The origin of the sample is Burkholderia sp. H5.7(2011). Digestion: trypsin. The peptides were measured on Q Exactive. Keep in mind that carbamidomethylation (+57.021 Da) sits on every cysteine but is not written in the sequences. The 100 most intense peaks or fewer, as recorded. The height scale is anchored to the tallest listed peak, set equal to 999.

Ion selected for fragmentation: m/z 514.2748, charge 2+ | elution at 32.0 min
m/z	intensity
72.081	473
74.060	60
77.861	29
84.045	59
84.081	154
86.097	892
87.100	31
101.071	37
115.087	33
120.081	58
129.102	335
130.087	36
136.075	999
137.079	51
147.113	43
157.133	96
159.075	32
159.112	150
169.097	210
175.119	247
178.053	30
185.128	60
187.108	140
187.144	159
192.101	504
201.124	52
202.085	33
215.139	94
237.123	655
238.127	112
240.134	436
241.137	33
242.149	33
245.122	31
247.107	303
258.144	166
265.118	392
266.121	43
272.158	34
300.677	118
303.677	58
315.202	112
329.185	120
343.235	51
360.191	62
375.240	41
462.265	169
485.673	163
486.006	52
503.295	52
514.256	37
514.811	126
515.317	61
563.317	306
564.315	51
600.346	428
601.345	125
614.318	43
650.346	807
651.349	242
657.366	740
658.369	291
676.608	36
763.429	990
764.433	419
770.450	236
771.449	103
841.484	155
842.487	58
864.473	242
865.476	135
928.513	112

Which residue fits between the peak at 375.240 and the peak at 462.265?
The spacing comes out at 87.025. That corresponds to serine (S), residue mass 87.032.

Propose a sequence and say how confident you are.
YTLSTSLSR
Confidence: very strong
Alternatives: nothing close

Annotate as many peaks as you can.
imm Y 136.075, y7 763.429, imm L/I 86.097, y6 650.346, a2 237.123, y7 13C 764.433, b2 265.118, y5 563.317, b2-18 247.107, y1 175.119, y6 13C 651.349, y8 864.473, y4 462.265, int. TL-28 187.144, y8 13C 865.476, a2 13C 238.127, int. TL 215.139, b3-18 360.191, imm T 74.060, int. LS 201.124, y5 13C 564.315, imm Y 13C 137.079, b2 13C 266.121, y3 375.240, y2-17 245.122, imm L/I 13C 87.100
Another precursor seems to contribute: VSALGPGGLTR/2 at m/z 514.30, with b2 187.108, b3 258.144, y5 503.295, y6 600.346, y7 657.366, y8 770.450, y9 841.484, y10 928.513